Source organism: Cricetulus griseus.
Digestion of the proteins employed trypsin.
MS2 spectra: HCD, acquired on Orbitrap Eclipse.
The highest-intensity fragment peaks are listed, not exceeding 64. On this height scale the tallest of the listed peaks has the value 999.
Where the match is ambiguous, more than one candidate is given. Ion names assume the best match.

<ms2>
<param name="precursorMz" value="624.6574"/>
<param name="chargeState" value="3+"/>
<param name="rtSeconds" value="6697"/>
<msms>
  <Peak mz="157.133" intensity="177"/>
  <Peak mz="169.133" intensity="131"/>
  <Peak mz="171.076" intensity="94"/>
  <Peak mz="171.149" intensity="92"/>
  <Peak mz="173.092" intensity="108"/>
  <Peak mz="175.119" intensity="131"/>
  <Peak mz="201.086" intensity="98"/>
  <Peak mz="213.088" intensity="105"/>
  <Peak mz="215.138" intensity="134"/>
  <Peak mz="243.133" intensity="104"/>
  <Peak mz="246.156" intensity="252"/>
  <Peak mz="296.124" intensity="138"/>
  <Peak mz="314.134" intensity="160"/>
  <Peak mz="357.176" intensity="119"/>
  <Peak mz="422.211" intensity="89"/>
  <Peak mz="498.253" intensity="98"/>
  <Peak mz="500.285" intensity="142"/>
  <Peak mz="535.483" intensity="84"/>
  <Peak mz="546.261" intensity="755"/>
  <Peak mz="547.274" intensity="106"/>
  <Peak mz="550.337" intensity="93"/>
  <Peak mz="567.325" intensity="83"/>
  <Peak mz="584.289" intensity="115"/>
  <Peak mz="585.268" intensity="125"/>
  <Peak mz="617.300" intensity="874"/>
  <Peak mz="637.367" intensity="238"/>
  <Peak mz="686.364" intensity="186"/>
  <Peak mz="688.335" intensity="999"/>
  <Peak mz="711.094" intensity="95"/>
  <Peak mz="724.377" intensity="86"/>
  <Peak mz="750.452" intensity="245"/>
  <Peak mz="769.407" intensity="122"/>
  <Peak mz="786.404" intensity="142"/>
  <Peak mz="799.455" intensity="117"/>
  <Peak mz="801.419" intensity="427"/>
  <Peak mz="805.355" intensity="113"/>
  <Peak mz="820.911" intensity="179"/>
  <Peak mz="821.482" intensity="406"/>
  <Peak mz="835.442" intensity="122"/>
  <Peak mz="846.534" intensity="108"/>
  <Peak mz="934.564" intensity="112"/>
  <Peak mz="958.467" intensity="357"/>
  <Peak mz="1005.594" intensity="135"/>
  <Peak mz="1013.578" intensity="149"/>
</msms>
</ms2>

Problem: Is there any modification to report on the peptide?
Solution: No, none.

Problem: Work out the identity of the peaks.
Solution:
175.119 y1
246.156 y2
546.261 y5
617.300 y6
688.335 y7
801.419 y8
173.092 b2
958.467 b10
584.289 b6-18
585.268 b6-17
357.176 int(LAGD)

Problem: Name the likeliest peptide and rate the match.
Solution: {"ATMNLALAGDILAAGQDAR": "99%"}

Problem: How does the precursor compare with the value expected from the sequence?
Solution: A theoretical m/z of 624.6596 puts the error at -3.6 ppm.

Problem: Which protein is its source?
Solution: Prolactin regulatory element-binding protein (Preb, G3GXS8), residues 71 to 89.

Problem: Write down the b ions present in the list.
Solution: b2 and b10.

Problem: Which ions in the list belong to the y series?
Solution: y1, y2, y5, y6, y7 and y8.